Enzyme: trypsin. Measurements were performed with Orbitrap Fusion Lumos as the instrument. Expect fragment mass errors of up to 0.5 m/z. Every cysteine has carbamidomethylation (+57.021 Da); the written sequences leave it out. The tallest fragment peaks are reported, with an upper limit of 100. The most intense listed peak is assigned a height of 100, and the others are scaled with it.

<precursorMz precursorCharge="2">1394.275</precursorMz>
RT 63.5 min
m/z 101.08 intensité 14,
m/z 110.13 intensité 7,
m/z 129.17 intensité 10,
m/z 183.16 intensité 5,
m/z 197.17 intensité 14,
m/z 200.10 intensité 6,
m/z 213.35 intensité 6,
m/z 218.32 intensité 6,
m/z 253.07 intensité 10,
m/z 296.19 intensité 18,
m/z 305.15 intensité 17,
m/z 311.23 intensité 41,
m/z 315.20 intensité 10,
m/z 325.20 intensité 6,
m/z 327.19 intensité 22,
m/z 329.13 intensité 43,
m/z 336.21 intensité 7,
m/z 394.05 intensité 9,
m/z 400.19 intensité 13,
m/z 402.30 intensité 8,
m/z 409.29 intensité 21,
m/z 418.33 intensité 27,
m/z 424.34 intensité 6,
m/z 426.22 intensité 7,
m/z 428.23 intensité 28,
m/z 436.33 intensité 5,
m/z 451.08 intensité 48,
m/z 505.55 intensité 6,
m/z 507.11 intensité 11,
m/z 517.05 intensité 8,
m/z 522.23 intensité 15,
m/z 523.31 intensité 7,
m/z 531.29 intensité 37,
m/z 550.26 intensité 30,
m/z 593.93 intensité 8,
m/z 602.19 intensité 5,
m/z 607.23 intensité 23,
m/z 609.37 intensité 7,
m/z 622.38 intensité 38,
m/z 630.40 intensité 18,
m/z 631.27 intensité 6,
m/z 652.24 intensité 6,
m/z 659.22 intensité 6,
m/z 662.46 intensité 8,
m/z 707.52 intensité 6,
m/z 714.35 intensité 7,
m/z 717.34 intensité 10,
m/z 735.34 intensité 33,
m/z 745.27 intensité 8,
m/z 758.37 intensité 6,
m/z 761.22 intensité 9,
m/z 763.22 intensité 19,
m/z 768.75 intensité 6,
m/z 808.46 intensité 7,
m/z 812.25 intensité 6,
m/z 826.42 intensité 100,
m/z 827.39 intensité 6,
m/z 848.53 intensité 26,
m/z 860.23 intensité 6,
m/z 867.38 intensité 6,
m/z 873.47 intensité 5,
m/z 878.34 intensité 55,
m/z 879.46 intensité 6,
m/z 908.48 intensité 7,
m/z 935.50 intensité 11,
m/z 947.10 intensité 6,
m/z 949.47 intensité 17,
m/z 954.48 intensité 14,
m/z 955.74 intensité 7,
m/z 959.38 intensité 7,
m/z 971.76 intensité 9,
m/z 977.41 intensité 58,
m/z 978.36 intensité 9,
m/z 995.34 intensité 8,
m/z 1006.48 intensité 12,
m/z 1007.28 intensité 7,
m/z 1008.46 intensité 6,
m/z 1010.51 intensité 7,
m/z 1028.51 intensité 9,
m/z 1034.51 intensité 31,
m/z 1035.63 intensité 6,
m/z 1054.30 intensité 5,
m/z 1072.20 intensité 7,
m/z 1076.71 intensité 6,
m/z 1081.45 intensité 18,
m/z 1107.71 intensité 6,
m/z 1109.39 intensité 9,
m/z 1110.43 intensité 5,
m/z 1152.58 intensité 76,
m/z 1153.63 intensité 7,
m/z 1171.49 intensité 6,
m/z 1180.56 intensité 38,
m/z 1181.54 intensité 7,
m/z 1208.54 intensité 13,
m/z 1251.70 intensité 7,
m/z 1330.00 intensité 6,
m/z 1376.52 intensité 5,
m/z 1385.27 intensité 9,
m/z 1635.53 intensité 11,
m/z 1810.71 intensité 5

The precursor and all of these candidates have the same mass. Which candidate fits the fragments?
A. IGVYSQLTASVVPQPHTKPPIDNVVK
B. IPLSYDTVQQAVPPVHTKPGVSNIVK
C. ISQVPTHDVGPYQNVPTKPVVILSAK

The answer is C.

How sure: 0.99
Identified fragments:
  826.42 y8
  1152.58 y11
  977.41 b9
  878.34 b8
  329.13 b3
  311.23 b3-H2O
  1180.56 y22++
  531.29 y5
  735.34 a7
  1034.51 b10
  428.23 b4
  418.33 y4
  763.22 b7
  630.40 y6
  1081.45 y20++
  949.47 a9
  305.15 y3
  954.48 y9
  400.19 a4 or y4-H2O
  1006.48 a10
  507.11 b5-H2O
  978.36 b9 M+1
  1385.27 precursor-H2O++
  745.27 b7-H2O
  808.46 y8-H2O
  959.38 b9-H2O
  110.13 imm H
  1153.63 y11 M+1
  1251.70 y12
  955.74 y18++
  609.37 b6-NH3
  827.39 y8 M+1
  860.23 b8-H2O
  879.46 b8 M+1
  200.10 y2-H2O
  1035.63 b10 M+1
  631.27 y6 M+1
  183.16 b2-H2O